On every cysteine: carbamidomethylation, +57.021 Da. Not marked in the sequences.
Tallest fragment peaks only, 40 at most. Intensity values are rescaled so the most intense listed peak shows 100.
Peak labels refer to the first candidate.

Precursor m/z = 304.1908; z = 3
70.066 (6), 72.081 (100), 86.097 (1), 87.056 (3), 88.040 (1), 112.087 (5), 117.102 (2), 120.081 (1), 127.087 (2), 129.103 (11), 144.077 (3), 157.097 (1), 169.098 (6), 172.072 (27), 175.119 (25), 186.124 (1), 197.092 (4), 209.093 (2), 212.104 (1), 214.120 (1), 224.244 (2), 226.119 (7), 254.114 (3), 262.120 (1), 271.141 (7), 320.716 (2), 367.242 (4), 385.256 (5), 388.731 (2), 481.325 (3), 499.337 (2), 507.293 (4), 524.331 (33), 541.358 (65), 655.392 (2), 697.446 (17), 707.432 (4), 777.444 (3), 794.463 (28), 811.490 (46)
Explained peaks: {"72.081": "immonium V", "541.358": "y4", "811.490": "y7", "524.331": "y4-NH3", "794.463": "y7-NH3", "172.072": "internal-NG", "175.119": "y1", "697.446": "y6", "129.103": "internal-GV-CO", "271.141": "b3", "70.066": "immonium P", "112.087": "immonium R-NH3", "367.242": "internal-PLR", "197.092": "b2-NH3", "254.114": "b3-NH3", "144.077": "internal-NG-CO", "87.056": "immonium N", "320.716": "y5^2", "86.097": "immonium L/I", "186.124": "a2", "214.120": "b2", "157.097": "internal-GV"}
Likeliest peptide: VNGVPLRR
Probability correct: 99%
Alternative assignments: none found
Mods: none; Theoretical neutral mass: 909.5508 Da; Precursor error: -0.3 ppm; Backbone bonds with an ion: 5 of 7; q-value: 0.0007; Precursor neutral mass: 909.551 Da

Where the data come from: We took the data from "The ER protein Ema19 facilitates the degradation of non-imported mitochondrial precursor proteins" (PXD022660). Organisms in this study: Chlamydomonas reinhardtii and Saccharomyces cerevisiae. Recorded for this sample: material: cell lysate; medium: full medium with 2% glucose; extract: GFP-Trap co-immunoprecipitation, on-bead tryptic digest. Protease used: trypsin. The spectra were recorded on Q Exactive HF. The software merged each recognised isotope cluster into one peak at charge 1.